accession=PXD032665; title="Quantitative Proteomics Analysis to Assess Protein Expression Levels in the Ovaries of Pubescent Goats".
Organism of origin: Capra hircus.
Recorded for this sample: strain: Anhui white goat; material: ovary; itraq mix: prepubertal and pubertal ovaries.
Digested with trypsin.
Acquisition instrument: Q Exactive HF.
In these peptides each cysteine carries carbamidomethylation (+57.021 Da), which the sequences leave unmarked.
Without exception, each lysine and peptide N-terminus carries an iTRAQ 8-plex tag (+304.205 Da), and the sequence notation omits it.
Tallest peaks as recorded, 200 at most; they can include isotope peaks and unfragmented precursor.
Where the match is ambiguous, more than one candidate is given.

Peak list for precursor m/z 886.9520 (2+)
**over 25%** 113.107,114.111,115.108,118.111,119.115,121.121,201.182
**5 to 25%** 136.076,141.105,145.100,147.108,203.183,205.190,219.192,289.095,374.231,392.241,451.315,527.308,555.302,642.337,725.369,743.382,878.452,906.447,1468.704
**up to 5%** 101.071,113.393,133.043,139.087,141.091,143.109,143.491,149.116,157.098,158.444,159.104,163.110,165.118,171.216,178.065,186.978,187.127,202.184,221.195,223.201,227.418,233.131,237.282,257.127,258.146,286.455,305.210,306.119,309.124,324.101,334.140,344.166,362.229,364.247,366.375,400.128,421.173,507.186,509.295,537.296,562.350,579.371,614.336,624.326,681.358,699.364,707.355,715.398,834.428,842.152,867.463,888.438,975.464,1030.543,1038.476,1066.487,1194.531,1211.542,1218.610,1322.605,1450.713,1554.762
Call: SYSTYCQQK - 0.99
Mods: only the fixed ones
Chemical formula: C63[13C]14H121N19[15N]2O24S
Monoisotopic mass: 1771.9024 Da
Mass error: -7.3 ppm
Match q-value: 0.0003
Neutral mass: 1771.889 Da
What each peak is: 101.07 is immonium Q, 113.11 is reporter, 114.11 is reporter, 115.11 is reporter, 118.11 is reporter, 119.12 is reporter, 121.12 is reporter, 133.04 is immonium C(cam), 136.08 is immonium Y, 305.21 is intact tag, 364.25 is a_1, 392.24 is b_1, 451.32 is y_1, 527.31 is a_2, 537.30 is b_2-H2O, 555.30 is b_2, 562.35 is y_2-NH3, 579.37 is y_2, 614.34 is a_3, 624.33 is b_3-H2O, 642.34 is b_3, 725.37 is b_4-H2O, 743.38 is b_4, 867.46 is y_4, 878.45 is prec-NH3 2+, 906.45 is b_5, 1030.54 is y_5, 1038.48 is a_6, 1066.49 is b_6, 1194.53 is b_7, 1218.61 is y_7, 1322.61 is b_8